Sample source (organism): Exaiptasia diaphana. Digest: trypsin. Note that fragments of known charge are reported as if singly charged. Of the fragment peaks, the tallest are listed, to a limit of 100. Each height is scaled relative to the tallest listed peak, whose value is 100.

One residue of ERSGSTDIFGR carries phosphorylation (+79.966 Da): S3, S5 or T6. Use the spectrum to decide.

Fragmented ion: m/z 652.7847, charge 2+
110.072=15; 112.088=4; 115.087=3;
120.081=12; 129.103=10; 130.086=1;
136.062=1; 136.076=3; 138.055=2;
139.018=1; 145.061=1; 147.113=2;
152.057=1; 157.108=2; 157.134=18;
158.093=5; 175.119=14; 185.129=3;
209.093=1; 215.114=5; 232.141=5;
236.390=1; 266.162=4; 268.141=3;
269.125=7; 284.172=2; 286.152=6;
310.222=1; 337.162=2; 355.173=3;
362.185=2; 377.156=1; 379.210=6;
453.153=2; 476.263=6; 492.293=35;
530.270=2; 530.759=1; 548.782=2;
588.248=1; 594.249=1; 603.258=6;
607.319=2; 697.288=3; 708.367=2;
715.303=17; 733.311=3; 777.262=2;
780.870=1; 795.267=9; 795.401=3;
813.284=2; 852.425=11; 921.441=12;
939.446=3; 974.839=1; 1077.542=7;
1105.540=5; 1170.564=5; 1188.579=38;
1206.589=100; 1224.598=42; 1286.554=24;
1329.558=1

Agreement with b3 at 453.153, y7 at 795.401 and y8 at 852.425 is found for S3 but not for S5. Judged by y6 at 708.367, y7 at 795.401 and y8 at 852.425, the fit is to S3 and not to T6. The modification lies on S3, hence ERS(ph)GSTDIFGR.

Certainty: near certain
Explained peaks: 112.09 R-NH3 immonium | 120.08 F immonium | 157.11 y1-H2O | 158.09 y1-NH3 | 175.12 y1 | 215.11 y2-NH3 | 232.14 y2 | 268.14 b2-H2O | 269.13 b2-NH3 | 286.15 b2 | 355.17 b3-H3PO4 | 362.19 y3-NH3 | 379.21 y3 | 453.15 b3 | 492.29 y4 | 607.32 y5 | 708.37 y6 | 715.30 b7-H3PO4 | 795.27 b7-H2O | 795.40 y7 | 813.28 b7 | 852.43 y8 | 921.44 y9-H3PO4 | 1077.54 y10-H3PO4